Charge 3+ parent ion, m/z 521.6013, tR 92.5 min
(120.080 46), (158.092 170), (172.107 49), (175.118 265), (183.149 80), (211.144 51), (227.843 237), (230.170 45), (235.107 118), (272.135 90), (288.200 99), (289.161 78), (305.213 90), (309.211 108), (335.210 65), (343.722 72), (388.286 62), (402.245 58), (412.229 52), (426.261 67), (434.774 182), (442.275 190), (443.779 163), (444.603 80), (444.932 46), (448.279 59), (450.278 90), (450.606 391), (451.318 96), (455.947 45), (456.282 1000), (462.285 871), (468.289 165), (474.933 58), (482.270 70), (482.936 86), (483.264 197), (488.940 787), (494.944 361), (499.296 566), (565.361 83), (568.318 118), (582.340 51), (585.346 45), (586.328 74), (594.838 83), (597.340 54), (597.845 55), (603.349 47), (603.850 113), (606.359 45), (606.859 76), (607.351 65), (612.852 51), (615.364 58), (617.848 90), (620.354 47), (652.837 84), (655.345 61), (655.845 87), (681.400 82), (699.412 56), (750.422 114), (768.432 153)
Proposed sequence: (+304.21)-RRS(+79.97)LS(+79.97)PLGGR 99%
PTMs: a TMTpro tag on the N-terminus, phosphorylation on S3 and phosphorylation on S5 | Elemental formula: C53[13C]7H110N20[15N]2O22P2 | Calculated mass: 1561.7816 Da | Matched intensity: 28% | Cleavages seen: 5 of 9 | Taxon: Homo sapiens | Stretches of unproven order: R1-R2, S3-S5
Fragment annotation: [(158.092, "y1-17"), (175.118, "y1"), (272.135, "y3-17"), (289.161, "y3"), (305.213, "intact tag"), (309.211, "b2^2"), (343.722, "b3-98^2"), (402.245, "y4"), (482.270, "y5-17"), (488.940, "precursor-98^3"), (499.296, "y5"), (568.318, "y6-98"), (681.400, "y7-98")]

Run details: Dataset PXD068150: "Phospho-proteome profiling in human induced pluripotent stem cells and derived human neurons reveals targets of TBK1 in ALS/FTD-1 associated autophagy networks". Source species: Homo sapiens. The proteins underwent trypsin digestion. Precursors were fragmented using HCD.